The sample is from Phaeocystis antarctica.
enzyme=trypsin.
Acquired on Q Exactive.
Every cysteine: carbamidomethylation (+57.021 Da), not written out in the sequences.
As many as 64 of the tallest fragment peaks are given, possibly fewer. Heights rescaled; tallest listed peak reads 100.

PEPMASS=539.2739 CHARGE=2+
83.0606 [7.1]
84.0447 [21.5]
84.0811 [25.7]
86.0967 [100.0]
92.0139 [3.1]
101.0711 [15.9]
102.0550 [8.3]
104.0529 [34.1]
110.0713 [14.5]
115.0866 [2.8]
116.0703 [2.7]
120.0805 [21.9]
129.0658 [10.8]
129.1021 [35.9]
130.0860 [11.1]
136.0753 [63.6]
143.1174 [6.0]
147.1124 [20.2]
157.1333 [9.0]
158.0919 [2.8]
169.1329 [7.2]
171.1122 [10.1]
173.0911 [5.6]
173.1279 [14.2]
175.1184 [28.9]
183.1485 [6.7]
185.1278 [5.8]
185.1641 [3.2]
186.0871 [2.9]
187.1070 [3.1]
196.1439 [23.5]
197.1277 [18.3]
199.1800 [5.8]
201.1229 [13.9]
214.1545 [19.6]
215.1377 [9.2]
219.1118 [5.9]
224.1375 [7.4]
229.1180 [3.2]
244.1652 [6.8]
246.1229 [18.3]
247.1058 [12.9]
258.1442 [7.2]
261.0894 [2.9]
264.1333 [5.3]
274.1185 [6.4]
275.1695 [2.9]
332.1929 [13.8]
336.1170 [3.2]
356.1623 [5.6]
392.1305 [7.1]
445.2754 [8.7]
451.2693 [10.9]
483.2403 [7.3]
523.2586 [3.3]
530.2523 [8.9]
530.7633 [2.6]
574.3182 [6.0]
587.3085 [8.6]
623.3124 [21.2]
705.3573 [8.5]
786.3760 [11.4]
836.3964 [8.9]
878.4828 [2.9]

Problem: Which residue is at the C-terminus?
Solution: That is lysine (K).

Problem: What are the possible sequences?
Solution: QIMMEIGQK (0.99)

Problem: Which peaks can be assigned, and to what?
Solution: {"147.1124": "y1 +K", "275.1695": "y2 +Q", "332.1929": "y3 +G", "445.2754": "y4 +I", "574.3182": "y5 +E", "705.3573": "y6 +M", "836.3964": "y7 +M", "129.1021": "y1-H2O", "130.0860": "y1-NH3", "258.1442": "y2-NH3", "224.1375": "b2-H2O", "356.1623": "b3-NH3", "101.0711": "a1", "214.1545": "a2", "530.7633": "parent-NH3++", "392.1305": "int. MME", "84.0447": "imm. E-H2O", "84.0811": "imm. K-NH3", "86.0967": "imm. L/I", "102.0550": "imm. E", "104.0529": "imm. M"}

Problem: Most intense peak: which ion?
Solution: It is imm. L/I at m/z 86.0967: the immonium ion of leucine or isoleucine.